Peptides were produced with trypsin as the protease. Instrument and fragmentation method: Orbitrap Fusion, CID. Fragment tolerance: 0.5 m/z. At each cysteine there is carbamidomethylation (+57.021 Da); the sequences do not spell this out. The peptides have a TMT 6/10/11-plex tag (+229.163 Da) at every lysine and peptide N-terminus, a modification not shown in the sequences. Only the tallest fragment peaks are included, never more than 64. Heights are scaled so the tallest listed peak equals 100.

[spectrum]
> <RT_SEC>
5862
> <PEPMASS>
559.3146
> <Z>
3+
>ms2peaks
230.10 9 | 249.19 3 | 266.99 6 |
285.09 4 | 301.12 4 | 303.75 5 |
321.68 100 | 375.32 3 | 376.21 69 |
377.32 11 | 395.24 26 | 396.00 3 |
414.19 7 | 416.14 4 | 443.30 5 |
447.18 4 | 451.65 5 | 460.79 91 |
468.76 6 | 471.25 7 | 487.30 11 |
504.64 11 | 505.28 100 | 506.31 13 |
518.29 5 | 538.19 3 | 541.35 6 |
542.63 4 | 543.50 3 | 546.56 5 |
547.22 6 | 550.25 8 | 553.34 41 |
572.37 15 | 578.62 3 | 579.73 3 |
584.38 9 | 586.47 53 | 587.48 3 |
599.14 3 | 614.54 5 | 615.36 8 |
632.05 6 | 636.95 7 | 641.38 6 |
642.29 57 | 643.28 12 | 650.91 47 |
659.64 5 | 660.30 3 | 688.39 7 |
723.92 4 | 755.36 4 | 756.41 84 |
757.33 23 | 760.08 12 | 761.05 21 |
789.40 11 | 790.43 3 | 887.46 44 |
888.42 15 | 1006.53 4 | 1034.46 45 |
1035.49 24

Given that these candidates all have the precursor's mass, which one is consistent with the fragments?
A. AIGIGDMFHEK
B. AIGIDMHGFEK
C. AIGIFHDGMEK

AIGIGDMFHEK, listed as A. Matched b and y ions: 21 for A, 11 for B and 11 for C.

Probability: 0.99
Explained peaks:
376.21 y1
505.28 y2
642.29 y3
789.40 y4
395.24 y4++
460.79 y5++
688.39 y10++
301.12 b1
414.19 b2
471.25 b3
584.38 b4
641.38 b5
756.41 b6
887.46 b7
1034.46 b8
586.47 b9++
650.91 b10++
487.30 y2-H2O
443.30 a3
321.68 b5++ or y3++
553.34 prec-H2O+++
377.32 y1 iso1
506.31 y2 iso1
643.28 y3 iso1
757.33 b6 iso1
790.43 y4 iso1
888.42 b7 iso1